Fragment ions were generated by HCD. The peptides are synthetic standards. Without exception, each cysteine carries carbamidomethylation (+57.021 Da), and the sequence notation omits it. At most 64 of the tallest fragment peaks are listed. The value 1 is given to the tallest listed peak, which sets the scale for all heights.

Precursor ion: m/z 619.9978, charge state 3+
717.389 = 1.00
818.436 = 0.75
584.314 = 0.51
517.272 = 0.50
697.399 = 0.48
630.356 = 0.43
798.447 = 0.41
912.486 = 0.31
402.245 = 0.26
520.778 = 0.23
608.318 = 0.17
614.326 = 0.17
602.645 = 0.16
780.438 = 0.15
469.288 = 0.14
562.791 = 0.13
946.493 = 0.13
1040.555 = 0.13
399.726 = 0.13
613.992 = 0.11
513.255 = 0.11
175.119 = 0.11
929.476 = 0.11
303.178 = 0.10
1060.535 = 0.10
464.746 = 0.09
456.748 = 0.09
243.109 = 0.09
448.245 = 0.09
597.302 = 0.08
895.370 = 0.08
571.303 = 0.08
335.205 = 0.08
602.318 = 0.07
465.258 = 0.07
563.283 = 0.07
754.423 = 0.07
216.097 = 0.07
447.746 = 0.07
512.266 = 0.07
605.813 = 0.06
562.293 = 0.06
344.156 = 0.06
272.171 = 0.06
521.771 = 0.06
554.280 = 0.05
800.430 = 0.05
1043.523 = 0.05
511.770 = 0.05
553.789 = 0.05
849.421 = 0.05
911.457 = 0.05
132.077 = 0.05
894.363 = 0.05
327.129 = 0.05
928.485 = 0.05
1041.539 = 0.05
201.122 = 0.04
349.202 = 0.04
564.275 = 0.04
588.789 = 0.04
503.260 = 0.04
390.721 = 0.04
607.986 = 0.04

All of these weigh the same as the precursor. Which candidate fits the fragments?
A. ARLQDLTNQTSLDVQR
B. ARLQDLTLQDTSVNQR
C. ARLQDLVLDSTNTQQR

A (ARLQDLTNQTSLDVQR). Matched fragment ions of the b and y series: 20 for A, 9 for B and 6 for C.

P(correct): 0.99
Labelled peaks:
y1	175.119
internal-SL	201.122
internal-TN	216.097
internal-NQ	243.109
y2	303.178
internal-TNQ	344.156
b6^2	349.202
b7-18^2	390.721
b7^2	399.726
y3	402.245
b8-18^2	447.746
b8^2	456.748
y8-18^2	464.746
b4	469.288
b9-18^2	511.770
b9-17^2	512.266
y4	517.272
b9^2	520.778
y9-18^2	521.771
b10-18^2	562.293
b10-17^2	562.791
b10^2	571.303
b5	584.314
b11-18^2	605.813
p-18^3	613.992
p-17^3	614.326
y5	630.356
b6	697.399
y6	717.389
b7-18	780.438
b7	798.447
y7-18	800.430
y7	818.436
b8	912.486
y8-18	928.485
y8-17	929.476
y8	946.493
b9	1040.555
y9	1060.535